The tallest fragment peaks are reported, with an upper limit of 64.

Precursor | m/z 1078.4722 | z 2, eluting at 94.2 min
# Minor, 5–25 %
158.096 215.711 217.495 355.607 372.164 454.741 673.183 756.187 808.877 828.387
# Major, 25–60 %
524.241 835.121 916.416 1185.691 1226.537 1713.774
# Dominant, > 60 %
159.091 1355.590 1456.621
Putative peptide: WANAEQTEFYYTQYGER - 0.90
Elemental formula: C98H130N24O32
Matched intensity: 59%
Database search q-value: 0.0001
Measured neutral mass: 2154.930 Da
Order taken from the database: W1-N3, A4-Q6, F9-Y10, Y11-Q13, Y14-R17
Ions assigned:
159.091: Imm-W
372.164: b3
524.241: y4
916.416: y7
1226.537: y9
1355.590: y10
1456.621: y11

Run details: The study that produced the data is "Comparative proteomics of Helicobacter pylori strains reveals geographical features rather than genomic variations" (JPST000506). The digestion used trypsin.